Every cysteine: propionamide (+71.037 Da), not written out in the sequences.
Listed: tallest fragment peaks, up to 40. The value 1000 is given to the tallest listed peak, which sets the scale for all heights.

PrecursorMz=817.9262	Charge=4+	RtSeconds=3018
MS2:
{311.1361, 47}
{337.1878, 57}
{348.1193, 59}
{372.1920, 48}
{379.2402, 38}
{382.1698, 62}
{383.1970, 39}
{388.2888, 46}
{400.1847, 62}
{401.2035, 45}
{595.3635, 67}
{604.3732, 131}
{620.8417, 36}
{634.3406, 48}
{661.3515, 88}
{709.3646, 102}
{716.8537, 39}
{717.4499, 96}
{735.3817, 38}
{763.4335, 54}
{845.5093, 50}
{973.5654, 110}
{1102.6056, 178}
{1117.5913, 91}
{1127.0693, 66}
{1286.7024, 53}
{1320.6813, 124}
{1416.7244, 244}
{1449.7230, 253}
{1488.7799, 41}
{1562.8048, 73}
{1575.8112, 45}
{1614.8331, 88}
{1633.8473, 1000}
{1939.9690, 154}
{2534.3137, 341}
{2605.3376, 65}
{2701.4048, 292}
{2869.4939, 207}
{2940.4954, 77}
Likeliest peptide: EAAGAPAPAPLAGQKPPADAAPGGGSGALSRPGFEK (about even)
Explained peaks: 311.1361 (b4-H2O) | 337.1878 (int(APAP)) | 382.1698 (b5-H2O) | 400.1847 (b5) | 735.3817 (y16-H2O(2+)) | 1416.7244 (y15) | 2701.4048 (y29) | 2869.4939 (y31)

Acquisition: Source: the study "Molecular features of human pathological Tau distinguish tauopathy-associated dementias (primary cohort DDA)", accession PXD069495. Sample: Homo sapiens. Conditions of this sample: material: cerebral cortex; clinical group: chronic traumatic encephalopathy; extract: sarkosyl-insoluble fraction. Cleaved with trypsin. Measurements were performed with timsTOF Pro as the instrument.